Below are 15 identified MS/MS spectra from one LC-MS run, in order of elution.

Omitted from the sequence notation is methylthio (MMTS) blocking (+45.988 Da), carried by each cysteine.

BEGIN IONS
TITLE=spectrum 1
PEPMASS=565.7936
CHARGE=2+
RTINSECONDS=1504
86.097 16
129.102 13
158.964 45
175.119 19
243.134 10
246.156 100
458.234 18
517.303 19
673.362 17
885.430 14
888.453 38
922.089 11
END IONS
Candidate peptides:
1) LETNSKPDAR (confidence 90%)
Precursor error: -0.1 ppm
Bond coverage: 4 of 9
Protein: Kelch repeat-containing protein 3 (KEL3, Q08979)
Precursor neutral mass: 1129.573 Da
Ion assignments: 175.119 = y1, 246.156 = y2, 458.234 = y4, 888.453 = y8, 243.134 = b2, 885.430 = b8, 86.097 = L/I immonium

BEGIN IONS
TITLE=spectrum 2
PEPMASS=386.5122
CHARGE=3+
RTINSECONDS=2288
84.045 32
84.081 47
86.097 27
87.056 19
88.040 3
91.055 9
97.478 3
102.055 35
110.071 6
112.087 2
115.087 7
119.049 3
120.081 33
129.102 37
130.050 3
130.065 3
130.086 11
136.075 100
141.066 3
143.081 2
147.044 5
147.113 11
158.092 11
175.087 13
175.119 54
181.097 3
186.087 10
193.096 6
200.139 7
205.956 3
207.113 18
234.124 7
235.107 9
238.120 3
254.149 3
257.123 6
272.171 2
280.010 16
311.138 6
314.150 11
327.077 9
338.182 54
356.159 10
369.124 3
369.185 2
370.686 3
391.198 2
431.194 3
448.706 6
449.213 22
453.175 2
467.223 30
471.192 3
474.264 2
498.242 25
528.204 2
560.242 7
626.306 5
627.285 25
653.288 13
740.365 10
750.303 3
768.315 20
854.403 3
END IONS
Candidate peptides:
1) NFKDGEEYR (confidence 99%)
Precursor error: -0.1 ppm
Bond coverage: 6 of 8
Protein: Bud site selection protein 4 (BUD4, P47136)
Precursor neutral mass: 1156.515 Da
Ion assignments: 175.119 = y1, 338.182 = y2, 467.223 = y3, 653.288 = y5, 768.315 = y6, 448.706 = y7^2, 158.092 = y1-NH3, 449.213 = y3-H2O, 750.303 = y6-H2O, 87.056 = a1, 234.124 = a2, 391.198 = internal-FKD, 84.045 = E-H2O immonium, 84.081 = K-NH3 immonium, 88.040 = D immonium, 102.055 = E immonium, 112.087 = R-NH3 immonium, 120.081 = F immonium, 136.075 = Y immonium

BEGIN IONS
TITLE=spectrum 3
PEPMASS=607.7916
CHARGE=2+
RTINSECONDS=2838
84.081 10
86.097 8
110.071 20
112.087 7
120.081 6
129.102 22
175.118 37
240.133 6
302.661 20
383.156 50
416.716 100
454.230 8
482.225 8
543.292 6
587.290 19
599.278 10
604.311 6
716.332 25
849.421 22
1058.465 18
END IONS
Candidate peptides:
1) [-17.0265]-QGVDVESEGRR (confidence 90%)
Precursor error: -0.1 ppm
Bond coverage: 4 of 10
Protein: Phospholipid-transporting ATPase DNF2 (DNF2, Q12675)
Precursor neutral mass: 1213.569 Da
Ion assignments: 175.118 = y1, 604.311 = y5, 302.661 = y5^2, 416.716 = y7^2, 383.156 = b4, 482.225 = b5, 587.290 = y5-NH3, 716.332 = y6-NH3, 240.133 = a3, 454.230 = a5, 599.278 = prec-NH3^2, 112.087 = R-NH3 immonium

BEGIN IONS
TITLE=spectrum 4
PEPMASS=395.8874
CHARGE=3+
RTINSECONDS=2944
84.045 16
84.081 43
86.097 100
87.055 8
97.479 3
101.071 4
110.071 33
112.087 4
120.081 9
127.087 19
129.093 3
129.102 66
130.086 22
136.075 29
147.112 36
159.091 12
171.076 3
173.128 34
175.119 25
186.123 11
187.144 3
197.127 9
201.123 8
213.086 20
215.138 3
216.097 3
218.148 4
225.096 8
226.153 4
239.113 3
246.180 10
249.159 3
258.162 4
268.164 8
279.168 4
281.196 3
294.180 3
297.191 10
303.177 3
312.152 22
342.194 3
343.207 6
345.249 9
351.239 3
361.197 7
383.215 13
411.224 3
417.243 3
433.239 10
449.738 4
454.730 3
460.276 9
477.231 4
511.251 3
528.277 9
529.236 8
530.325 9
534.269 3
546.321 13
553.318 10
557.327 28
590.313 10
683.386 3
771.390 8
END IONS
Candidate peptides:
1) GKLDNTPDVVK (confidence 99%)
Precursor error: +0.2 ppm
Bond coverage: 7 of 10
Protein: Isocitrate dehydrogenase [NADP] cytoplasmic (IDP2, P41939)
Precursor neutral mass: 1184.640 Da
Ion assignments: 147.112 = y1, 246.180 = y2, 345.249 = y3, 173.128 = y3^2, 460.276 = y4, 557.327 = y5, 279.168 = y5^2, 186.123 = b2, 528.277 = b5, 129.102 = y1-H2O, 130.086 = y1-NH3, 281.196 = b3-H2O, 511.251 = b5-NH3, 312.152 = internal-PDV, 411.224 = internal-PDVV, 84.081 = K-NH3 immonium, 86.097 = L/I immonium, 87.055 = N immonium

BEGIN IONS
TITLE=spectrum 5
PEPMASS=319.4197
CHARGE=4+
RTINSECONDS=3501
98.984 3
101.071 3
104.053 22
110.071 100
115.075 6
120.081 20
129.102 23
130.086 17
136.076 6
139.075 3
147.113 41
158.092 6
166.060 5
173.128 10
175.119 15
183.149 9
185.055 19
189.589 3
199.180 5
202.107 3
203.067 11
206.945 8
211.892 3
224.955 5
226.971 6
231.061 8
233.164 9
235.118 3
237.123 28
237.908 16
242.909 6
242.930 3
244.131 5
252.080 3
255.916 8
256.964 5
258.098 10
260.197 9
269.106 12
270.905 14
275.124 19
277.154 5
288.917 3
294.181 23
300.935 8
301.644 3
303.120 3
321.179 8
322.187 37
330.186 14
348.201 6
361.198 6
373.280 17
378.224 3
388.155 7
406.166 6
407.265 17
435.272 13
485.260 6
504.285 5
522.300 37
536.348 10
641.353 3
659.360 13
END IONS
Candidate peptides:
1) MHHPLHSLFR (confidence 99%)
Precursor error: -0.4 ppm
Bond coverage: 7 of 9
Protein: Lanosterol 14-alpha demethylase CYP51 (ERG11, P10614)
Precursor neutral mass: 1273.650 Da
Ion assignments: 175.119 = y1, 322.187 = y2, 435.272 = y3, 522.300 = y4, 659.360 = y5, 330.186 = y5^2, 269.106 = b2, 406.166 = b3, 158.092 = y1-NH3, 504.285 = y4-H2O, 641.353 = y5-H2O, 321.179 = y5-H2O^2, 388.155 = b3-H2O, 235.118 = internal-HP, 275.124 = internal-HH, 348.201 = internal-HPL, 485.260 = internal-HHPL, 104.053 = M immonium, 110.071 = H immonium, 120.081 = F immonium

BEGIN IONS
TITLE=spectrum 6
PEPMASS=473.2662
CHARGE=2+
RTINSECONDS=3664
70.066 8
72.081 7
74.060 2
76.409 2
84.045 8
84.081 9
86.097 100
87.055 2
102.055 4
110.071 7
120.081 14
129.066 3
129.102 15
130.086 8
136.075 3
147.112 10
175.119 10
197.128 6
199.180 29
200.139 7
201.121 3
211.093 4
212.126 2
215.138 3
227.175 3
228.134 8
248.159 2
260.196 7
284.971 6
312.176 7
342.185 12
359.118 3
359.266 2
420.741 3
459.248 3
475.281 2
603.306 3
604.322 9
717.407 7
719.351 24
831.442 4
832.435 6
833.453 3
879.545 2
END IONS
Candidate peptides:
1) LIDENLTK (confidence 99%)
Precursor error: -0.0 ppm
Bond coverage: 6 of 7
Protein: Glutamate decarboxylase (GAD1, Q04792)
Precursor neutral mass: 944.518 Da
Ion assignments: 147.112 = y1, 248.159 = y2, 475.281 = y4, 604.322 = y5, 719.351 = y6, 832.435 = y7, 227.175 = b2, 129.102 = y1-H2O, 130.086 = y1-NH3, 199.180 = a2, 197.128 = internal-LT-H2O, 200.139 = internal-NL-CO, 215.138 = internal-LT, 228.134 = internal-NL, 359.118 = internal-DEN, 74.060 = T immonium, 84.045 = E-H2O immonium, 84.081 = K-NH3 immonium, 86.097 = L/I immonium, 87.055 = N immonium, 102.055 = E immonium

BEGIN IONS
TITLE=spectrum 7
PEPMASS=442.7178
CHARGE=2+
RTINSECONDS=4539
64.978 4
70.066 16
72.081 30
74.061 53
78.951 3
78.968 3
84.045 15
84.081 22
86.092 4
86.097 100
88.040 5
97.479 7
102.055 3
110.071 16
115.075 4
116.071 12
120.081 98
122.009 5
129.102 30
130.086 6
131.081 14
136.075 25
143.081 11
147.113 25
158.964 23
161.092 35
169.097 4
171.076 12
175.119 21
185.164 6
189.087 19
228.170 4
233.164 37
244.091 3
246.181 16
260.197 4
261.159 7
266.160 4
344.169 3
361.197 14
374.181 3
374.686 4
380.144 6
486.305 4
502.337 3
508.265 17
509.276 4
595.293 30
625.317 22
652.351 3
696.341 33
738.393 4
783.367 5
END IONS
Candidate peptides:
1) TSTSFWR (confidence 99%)
Precursor error: +2.5 ppm
Bond coverage: 5 of 6
Protein: Protein SNQ2 (SNQ2, P32568)
Precursor neutral mass: 883.421 Da
Ion assignments: 175.119 = y1, 361.197 = y2, 508.265 = y3, 595.293 = y4, 696.341 = y5, 189.087 = b2, 344.169 = y2-NH3, 171.076 = b2-H2O, 74.061 = a1, 161.092 = a2, 120.081 = F immonium

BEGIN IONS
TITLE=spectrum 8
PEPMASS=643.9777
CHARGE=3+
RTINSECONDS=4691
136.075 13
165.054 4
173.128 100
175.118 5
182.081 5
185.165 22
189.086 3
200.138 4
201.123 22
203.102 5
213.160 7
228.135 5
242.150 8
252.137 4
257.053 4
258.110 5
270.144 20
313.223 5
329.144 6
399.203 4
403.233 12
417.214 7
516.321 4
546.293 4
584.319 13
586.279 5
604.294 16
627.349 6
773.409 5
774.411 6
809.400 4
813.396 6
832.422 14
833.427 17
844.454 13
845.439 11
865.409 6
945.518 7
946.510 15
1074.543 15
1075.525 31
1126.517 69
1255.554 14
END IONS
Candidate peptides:
1) SISTSAKEPSENDVFYR (confidence 90%)
Precursor error: -0.2 ppm
Bond coverage: 6 of 16
Protein: DNA-directed RNA polymerase III subunit RPC1 (RPO31, P04051)
Precursor neutral mass: 1928.911 Da
Ion assignments: 175.118 = y1, 584.319 = y4, 813.396 = y6, 1126.517 = y9, 1255.554 = y10, 865.409 = y15^2, 201.123 = b2, 270.144 = b3-H2O, 173.128 = a2, 189.086 = internal-ST, 200.138 = internal-AK, 329.144 = internal-NDV, 136.075 = Y immonium

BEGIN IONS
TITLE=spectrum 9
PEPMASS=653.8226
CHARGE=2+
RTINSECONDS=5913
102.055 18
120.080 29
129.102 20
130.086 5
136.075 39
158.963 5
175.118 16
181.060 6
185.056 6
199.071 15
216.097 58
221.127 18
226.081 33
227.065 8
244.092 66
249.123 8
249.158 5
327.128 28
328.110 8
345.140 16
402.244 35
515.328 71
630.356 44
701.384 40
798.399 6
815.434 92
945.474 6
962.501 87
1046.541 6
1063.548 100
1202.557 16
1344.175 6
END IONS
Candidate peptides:
1) NETFNADLGGLR (confidence 99%)
Precursor error: -0.5 ppm
Bond coverage: 8 of 11
Protein: Intermembrane lipid transfer protein VPS13 (VPS13, Q07878)
Precursor neutral mass: 1305.631 Da
Ion assignments: 175.118 = y1, 402.244 = y4, 515.328 = y5, 630.356 = y6, 701.384 = y7, 815.434 = y8, 962.501 = y9, 1063.548 = y10, 244.092 = b2, 345.140 = b3, 945.474 = y9-NH3, 226.081 = b2-H2O, 227.065 = b2-NH3, 327.128 = b3-H2O, 328.110 = b3-NH3, 216.097 = a2, 221.127 = internal-TF-CO, 249.123 = internal-TF, 102.055 = E immonium, 120.080 = F immonium

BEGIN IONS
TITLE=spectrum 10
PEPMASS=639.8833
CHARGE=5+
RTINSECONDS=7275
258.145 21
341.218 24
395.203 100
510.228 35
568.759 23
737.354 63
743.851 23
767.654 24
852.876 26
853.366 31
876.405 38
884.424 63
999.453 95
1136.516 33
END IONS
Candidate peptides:
1) TGVEGYHDEDGFHGVAM[+15.9949]LQHDFVQDYGR (confidence 90%)
Precursor error: +0.4 ppm
Bond coverage: 9 of 27
Protein: Alpha-1,2-mannosyltransferase MNN2 (MNN2, P38069)
Precursor neutral mass: 3194.380 Da
Ion assignments: 395.203 = y3, 510.228 = y4, 737.354 = y6, 884.424 = y7, 999.453 = y8, 1136.516 = y9, 568.759 = y9^2, 876.405 = y15^2, 258.145 = b3, 853.366 = b23^3

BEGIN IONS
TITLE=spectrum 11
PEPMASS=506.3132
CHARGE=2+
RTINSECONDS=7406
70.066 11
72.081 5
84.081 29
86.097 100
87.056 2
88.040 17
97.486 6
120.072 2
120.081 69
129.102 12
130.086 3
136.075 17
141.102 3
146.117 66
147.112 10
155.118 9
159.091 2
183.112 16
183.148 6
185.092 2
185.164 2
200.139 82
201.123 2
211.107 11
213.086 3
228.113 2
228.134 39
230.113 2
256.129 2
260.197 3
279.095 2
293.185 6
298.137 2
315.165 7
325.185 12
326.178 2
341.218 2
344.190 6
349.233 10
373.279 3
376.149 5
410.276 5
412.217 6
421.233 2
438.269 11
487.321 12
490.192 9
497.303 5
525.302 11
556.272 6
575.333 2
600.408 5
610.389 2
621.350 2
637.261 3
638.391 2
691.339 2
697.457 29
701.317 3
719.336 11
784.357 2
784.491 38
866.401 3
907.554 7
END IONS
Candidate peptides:
1) NLSPINLLK (confidence 99%)
Precursor error: -0.6 ppm
Bond coverage: 7 of 8
Protein: Arrestin-related trafficking adapter 3 (ALY2, P47029)
Precursor neutral mass: 1010.612 Da
Ion assignments: 147.112 = y1, 260.197 = y2, 373.279 = y3, 487.321 = y4, 600.408 = y5, 697.457 = y6, 349.233 = y6^2, 784.491 = y7, 228.134 = b2, 315.165 = b3, 412.217 = b4, 525.302 = b5, 129.102 = y1-H2O, 130.086 = y1-NH3, 211.107 = b2-NH3, 298.137 = b3-NH3, 87.056 = a1, 200.139 = a2, 497.303 = prec-H2O^2, 183.112 = internal-LS-H2O, 185.092 = internal-SP, 201.123 = internal-LS, 325.185 = internal-PIN, 341.218 = internal-INL, 438.269 = internal-PINL, 70.066 = P immonium, 84.081 = K-NH3 immonium, 86.097 = L/I immonium

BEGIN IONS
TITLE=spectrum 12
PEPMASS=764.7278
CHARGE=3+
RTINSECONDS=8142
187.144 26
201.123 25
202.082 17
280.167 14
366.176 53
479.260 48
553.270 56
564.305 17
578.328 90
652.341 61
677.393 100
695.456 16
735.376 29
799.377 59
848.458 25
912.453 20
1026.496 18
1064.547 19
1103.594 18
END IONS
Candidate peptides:
1) IDHIVVPLSEYNLM[+15.9949]VTNYR (confidence 99%)
Precursor error: -0.2 ppm
Bond coverage: 10 of 18
Protein: Nuclear migration protein NUM1 (NUM1, Q00402)
Precursor neutral mass: 2291.162 Da
Ion assignments: 553.270 = y4, 652.341 = y5, 799.377 = y6, 912.453 = y7, 1026.496 = y8, 366.176 = b3, 479.260 = b4, 578.328 = b5, 677.393 = b6, 1103.594 = b10, 735.376 = y6-CH4SO, 848.458 = y7-CH4SO, 201.123 = a2

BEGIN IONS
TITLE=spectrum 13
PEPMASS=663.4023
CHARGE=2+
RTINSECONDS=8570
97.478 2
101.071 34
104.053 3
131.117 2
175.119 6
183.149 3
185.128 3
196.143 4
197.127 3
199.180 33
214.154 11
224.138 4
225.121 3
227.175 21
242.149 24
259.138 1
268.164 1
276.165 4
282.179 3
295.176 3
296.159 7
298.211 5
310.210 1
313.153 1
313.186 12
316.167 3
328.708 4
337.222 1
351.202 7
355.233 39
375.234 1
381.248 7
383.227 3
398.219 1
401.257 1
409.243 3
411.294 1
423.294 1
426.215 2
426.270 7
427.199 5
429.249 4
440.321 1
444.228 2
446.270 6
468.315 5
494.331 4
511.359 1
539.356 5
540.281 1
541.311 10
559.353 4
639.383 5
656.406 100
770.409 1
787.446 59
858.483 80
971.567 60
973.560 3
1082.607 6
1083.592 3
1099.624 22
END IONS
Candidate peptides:
1) LLQLAMPIAVTR (confidence 99%)
Precursor error: -0.0 ppm
Bond coverage: 10 of 11
Protein: Protein LDB19 (LDB19, Q12502)
Precursor neutral mass: 1324.790 Da
Ion assignments: 175.119 = y1, 276.165 = y2, 375.234 = y3, 446.270 = y4, 559.353 = y5, 656.406 = y6, 328.708 = y6^2, 787.446 = y7, 858.483 = y8, 971.567 = y9, 1099.624 = y10, 227.175 = b2, 355.233 = b3, 468.315 = b4, 539.356 = b5, 259.138 = y2-NH3, 429.249 = y4-NH3, 639.383 = y6-NH3, 1082.607 = y10-NH3, 541.311 = y10-H2O^2, 337.222 = b3-H2O, 199.180 = a2, 440.321 = a4, 511.359 = a5, 185.128 = internal-LA, 214.154 = internal-LQ-CO, 242.149 = internal-LQ, 282.179 = internal-PIA, 313.186 = internal-QLA, 316.167 = internal-LAM, 381.248 = internal-PIAV, 426.270 = internal-LQLA, 444.228 = internal-QLAM, 101.071 = Q immonium, 104.053 = M immonium

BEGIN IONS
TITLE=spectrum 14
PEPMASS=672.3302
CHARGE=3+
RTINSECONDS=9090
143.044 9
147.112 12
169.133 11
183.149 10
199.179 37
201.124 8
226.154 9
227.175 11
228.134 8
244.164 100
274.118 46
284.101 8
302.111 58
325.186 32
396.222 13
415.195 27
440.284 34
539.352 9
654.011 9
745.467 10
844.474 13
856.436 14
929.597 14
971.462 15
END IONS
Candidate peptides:
1) DWLAPLNAYDSDDVPVPK (confidence 90%)
Precursor error: +0.2 ppm
Bond coverage: 8 of 17
Protein: pH-response regulator protein palF/RIM8 (RIM8, P53179)
Precursor neutral mass: 2013.969 Da
Ion assignments: 147.112 = y1, 244.164 = y2, 440.284 = y4, 539.352 = y5, 856.436 = y8, 971.462 = y9, 302.111 = b2, 415.195 = b3, 226.154 = y2-H2O, 284.101 = b2-H2O, 274.118 = a2, 228.134 = internal-LN, 325.186 = internal-PLN, 396.222 = internal-APLN

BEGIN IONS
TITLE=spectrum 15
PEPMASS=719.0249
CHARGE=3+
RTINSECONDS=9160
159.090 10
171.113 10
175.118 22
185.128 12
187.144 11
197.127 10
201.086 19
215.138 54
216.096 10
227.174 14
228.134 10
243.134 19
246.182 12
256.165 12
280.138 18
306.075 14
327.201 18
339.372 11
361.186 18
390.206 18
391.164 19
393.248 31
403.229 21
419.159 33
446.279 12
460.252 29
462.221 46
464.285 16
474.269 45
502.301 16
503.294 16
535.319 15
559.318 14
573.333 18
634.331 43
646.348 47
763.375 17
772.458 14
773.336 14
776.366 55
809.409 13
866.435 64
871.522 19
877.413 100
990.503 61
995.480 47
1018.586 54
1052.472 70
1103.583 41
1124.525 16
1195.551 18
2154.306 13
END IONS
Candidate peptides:
1) HAAPPSTNFEILNEMLNTR (confidence 99%)
Precursor error: +0.0 ppm
Bond coverage: 11 of 18
Protein: Exosome complex exonuclease DIS3 (DIS3, Q08162)
Precursor neutral mass: 2154.053 Da
Ion assignments: 175.118 = y1, 390.206 = y3, 503.294 = y4, 634.331 = y5, 763.375 = y6, 877.413 = y7, 990.503 = y8, 1103.583 = y9, 280.138 = b3, 776.366 = b8, 462.221 = b9^2, 1052.472 = b10

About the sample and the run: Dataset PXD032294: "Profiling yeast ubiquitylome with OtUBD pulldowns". Sample species: Saccharomyces cerevisiae. The digestion used trypsin. The instrument in this experiment was Q Exactive.